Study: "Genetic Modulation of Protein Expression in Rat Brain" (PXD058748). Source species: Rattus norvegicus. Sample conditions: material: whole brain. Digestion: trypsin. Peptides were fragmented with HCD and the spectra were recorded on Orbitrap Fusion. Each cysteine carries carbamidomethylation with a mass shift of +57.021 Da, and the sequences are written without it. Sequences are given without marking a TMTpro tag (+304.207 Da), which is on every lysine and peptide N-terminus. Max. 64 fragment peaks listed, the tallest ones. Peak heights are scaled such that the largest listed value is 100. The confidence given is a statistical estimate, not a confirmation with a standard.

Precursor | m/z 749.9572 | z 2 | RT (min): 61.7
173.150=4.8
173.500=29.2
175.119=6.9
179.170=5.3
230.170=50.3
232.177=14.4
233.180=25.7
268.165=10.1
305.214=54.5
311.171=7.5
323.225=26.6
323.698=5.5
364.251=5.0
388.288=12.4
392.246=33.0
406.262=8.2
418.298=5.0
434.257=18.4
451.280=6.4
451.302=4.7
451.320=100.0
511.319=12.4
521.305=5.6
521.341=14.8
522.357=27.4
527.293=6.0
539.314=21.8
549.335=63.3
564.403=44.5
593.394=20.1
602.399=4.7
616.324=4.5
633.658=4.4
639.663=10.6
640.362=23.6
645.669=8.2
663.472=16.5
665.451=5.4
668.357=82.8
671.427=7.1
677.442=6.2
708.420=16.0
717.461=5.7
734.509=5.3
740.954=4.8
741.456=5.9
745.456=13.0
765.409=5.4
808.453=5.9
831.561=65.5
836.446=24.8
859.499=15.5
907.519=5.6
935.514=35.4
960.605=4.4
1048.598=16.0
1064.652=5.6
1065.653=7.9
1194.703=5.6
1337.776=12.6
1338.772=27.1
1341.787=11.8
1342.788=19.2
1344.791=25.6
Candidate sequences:
  SFEPAVLK	firm, 99%
Modified residues: only the fixed ones; Calculated monoisotopic mass: 1497.9052 Da; Mass error: -3.6 ppm; Explained intensity: 50%; Bonds covered: 7 of 7; Source protein: Alpha-ketoglutarate-dependent dioxygenase FTO (Fto, Q2A121); Protein positions: 355-362; Precursor neutral mass: 1497.900 Da; Order not shown by the fragments: none
Fragment assignments:
173.150=4.8 none
173.500=29.2 none
175.119=6.9 none
179.170=5.3 none
230.170=50.3 none
232.177=14.4 none
233.180=25.7 none
268.165=10.1 internal-PAV
305.214=54.5 whole tag
311.171=7.5 none
323.225=26.6 none
323.698=5.5 none
364.251=5.0 a1
388.288=12.4 none
392.246=33.0 b1
406.262=8.2 none
418.298=5.0 none
434.257=18.4 none
451.280=6.4 none
451.302=4.7 none
451.320=100.0 y1
511.319=12.4 a2
521.305=5.6 b2-H2O
521.341=14.8 none
522.357=27.4 none
527.293=6.0 none
539.314=21.8 b2
549.335=63.3 none
564.403=44.5 y2
593.394=20.1 none
602.399=4.7 none
616.324=4.5 none
633.658=4.4 none
639.663=10.6 none
640.362=23.6 a3
645.669=8.2 none
663.472=16.5 y3
665.451=5.4 none
668.357=82.8 b3
671.427=7.1 none
677.442=6.2 none
708.420=16.0 none
717.461=5.7 none
734.509=5.3 y4
740.954=4.8 p-H2O++
741.456=5.9 p-H2O++ isotope
745.456=13.0 none
765.409=5.4 b4
808.453=5.9 a5
831.561=65.5 y5
836.446=24.8 b5
859.499=15.5 none
907.519=5.6 a6
935.514=35.4 b6
960.605=4.4 y6
1048.598=16.0 b7
1064.652=5.6 none
1065.653=7.9 none
1194.703=5.6 none
1337.776=12.6 none
1338.772=27.1 none
1341.787=11.8 none
1342.788=19.2 none
1344.791=25.6 none